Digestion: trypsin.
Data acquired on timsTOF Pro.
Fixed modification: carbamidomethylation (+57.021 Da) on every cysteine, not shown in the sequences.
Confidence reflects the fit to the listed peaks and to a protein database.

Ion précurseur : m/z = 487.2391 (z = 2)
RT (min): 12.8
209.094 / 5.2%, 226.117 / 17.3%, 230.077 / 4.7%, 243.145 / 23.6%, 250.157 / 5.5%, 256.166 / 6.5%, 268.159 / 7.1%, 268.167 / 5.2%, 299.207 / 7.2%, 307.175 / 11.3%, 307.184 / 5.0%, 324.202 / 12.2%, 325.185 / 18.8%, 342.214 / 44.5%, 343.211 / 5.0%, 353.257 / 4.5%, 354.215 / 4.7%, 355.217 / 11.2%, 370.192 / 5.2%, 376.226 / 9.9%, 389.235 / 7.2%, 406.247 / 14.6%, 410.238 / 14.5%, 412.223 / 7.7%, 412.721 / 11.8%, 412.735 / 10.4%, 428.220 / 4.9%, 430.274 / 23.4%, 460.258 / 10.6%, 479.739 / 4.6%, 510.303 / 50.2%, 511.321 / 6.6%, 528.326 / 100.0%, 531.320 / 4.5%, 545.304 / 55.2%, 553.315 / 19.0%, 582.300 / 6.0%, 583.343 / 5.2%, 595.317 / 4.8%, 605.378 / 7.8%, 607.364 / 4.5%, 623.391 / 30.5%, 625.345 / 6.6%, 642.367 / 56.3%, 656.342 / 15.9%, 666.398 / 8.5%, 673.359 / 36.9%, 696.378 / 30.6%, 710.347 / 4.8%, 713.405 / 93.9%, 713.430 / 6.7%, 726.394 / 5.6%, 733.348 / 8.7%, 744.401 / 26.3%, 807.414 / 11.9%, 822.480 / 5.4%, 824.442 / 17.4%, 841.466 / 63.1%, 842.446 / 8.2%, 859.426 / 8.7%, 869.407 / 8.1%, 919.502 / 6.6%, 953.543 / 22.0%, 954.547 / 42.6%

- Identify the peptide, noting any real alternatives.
  1. NDAQDALAR	99%

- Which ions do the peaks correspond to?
  m/z 430.274: y4
m/z 545.304: y5 +D
m/z 673.359: y6 +Q
m/z 744.401: y7 +A
m/z 859.426: y8 +D
m/z 230.077: b2 +ND
m/z 342.214: y3-NH3
m/z 656.342: y6-NH3
m/z 726.394: y7-H2O

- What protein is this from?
  Hypothetical cytochrome c-type biogenesis protein (BruAb1_0626, Q57ED3), residues 342 to 350.

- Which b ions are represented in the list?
  b2.